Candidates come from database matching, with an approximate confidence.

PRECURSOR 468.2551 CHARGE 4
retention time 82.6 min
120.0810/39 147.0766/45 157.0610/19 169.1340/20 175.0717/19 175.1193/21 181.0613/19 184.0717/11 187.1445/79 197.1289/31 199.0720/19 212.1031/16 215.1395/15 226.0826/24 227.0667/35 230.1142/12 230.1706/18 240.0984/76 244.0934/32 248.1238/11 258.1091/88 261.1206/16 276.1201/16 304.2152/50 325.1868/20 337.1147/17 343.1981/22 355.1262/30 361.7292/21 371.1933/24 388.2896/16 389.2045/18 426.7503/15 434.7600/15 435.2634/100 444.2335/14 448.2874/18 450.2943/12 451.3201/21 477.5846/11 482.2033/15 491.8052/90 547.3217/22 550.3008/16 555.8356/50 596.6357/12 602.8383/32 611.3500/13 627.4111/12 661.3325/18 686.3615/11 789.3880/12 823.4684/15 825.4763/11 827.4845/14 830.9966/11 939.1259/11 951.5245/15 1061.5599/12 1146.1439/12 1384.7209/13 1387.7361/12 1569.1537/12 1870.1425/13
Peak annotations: [(435.26, "y_4 2+"), (491.81, "y_5 2+"), (258.11, "b_3-H2O"), (187.14, "int. TI-CO"), (555.84, "y_6 2+"), (304.22, "y_2 2+"), (147.08, "a_2"), (120.08, "immonium F"), (244.09, "int. QD"), (197.13, "int. TI-H2O"), (371.19, "b_4-H2O"), (547.32, "y_6-NH3 2+"), (343.20, "int. TIQ"), (361.73, "y_3 2+"), (451.32, "y_1"), (325.19, "int. TIQ-H2O"), (157.06, "b_2-H2O"), (175.07, "b_2"), (389.20, "b_4"), (276.12, "b_3"), (426.75, "y_4-NH3 2+"), (215.14, "int. TI"), (611.35, "y_7-NH3 2+"), (248.12, "a_3")]
Best match: SSTIQDQQLFDRK[+304.2071]
Certainty: 99%
Molecular formula: C74[13C]7H133N21[15N]2O27; Error: -0.2 ppm; Protein's organism: Mus musculus; Observed mass: 1868.991 Da

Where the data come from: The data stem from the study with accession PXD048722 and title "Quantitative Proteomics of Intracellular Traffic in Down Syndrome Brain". Organism of origin: Mus musculus. Experimental condition: strain: Ts65Dn x B6C3F1 offspring; material: cerebral cortex synaptic fraction; extract: Triton-insoluble synaptic fraction. Proteins were subjected to digestion with trypsin. These spectra were measured on Orbitrap Fusion.